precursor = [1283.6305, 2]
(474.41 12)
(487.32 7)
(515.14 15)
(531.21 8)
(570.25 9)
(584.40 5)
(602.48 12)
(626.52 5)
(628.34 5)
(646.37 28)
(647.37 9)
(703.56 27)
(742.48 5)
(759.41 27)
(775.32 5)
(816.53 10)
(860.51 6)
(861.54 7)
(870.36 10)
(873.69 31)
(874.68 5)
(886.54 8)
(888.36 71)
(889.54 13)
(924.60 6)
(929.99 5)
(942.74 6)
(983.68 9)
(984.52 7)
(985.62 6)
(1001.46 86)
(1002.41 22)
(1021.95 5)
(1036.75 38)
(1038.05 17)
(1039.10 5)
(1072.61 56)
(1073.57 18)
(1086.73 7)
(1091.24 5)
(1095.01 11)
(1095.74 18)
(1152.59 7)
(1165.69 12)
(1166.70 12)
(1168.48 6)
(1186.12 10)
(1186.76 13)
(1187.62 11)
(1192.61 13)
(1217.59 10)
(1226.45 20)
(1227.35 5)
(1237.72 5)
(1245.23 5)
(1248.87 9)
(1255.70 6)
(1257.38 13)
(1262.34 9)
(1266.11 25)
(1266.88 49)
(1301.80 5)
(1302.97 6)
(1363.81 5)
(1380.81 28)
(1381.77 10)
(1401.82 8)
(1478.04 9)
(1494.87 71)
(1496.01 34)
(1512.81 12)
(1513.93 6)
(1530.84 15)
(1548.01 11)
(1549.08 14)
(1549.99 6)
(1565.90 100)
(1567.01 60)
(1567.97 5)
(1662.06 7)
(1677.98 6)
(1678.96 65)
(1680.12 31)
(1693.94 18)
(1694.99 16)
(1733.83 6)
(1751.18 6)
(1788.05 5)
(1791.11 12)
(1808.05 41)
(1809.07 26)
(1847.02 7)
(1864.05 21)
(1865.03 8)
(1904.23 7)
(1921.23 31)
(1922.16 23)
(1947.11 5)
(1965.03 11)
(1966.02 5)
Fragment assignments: 474.41 (y4), 602.48 (y6), 703.56 (y7), 816.53 (y8), 873.69 (y9), 1036.75 (y10), 1165.69 (y11), 1266.88 (y12), 1380.81 (y13), 1494.87 (y14), 1565.90 (y15), 1678.96 (y16), 1808.05 (y17), 1921.23 (y18), 1226.45 (y22 2+), 646.37 (b5), 759.41 (b6), 888.36 (b7), 1001.46 (b8), 1072.61 (b9), 1186.76 (b10), 1401.82 (b12), 1530.84 (b13), 1693.94 (b14), 1864.05 (b16), 1965.03 (b17), 584.40 (y6-H2O), 1248.87 (y12-H2O), 1363.81 (y13-NH3), 1548.01 (y15-H2O), 1662.06 (y16-NH3), 1791.11 (y17-NH3), 1904.23 (y18-NH3), 628.34 (b5-H2O), 870.36 (b7-H2O), 1168.48 (b10-H2O), 1512.81 (b13-H2O), 1733.83 (b15-NH3), 1847.02 (b16-NH3), 1947.11 (b17-H2O), 487.32 (a4), 860.51 (a7), 647.37 (b5 isotope), 874.68 (y9 isotope), 889.54 (b7 isotope), 1002.41 (b8 isotope), 1073.57 (b9 isotope), 1187.62 (b10 isotope), 1381.77 (y13 isotope), 1496.01 (y14 isotope), 1513.93 (b13-H2O isotope), 1567.01 (y15 isotope), 1680.12 (y16 isotope), 1694.99 (b14 isotope), 1809.07 (y17 isotope), 1865.03 (b16 isotope), 1922.16 (y18 isotope), 1966.02 (b17 isotope)
Likeliest peptide: DFDHMLEIANNTEYGLTGALLTK [firm]
Mods: none | Theoretical neutral mass: 2565.2421 Da | Cleavages seen: 15 of 22 | Protein: 1-pyrroline-5-carboxylate dehydrogenase (rocA, P39634) | Residues: 429-451 | Organism: Bacillus subtilis

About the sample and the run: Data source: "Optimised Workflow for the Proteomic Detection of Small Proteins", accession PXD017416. The sample analysed here came from Bacillus subtilis subsp. subtilis str. 168. Recorded for this sample: strain: 168 trp+; material: cells; extract: trypsin digest; method: LTQ Orbitrap Elite, CID. Proteins were subjected to digestion with trypsin. How were the ions fragmented? By CID. Low-resolution MS/MS; allow 0.5 m/z on fragment masses.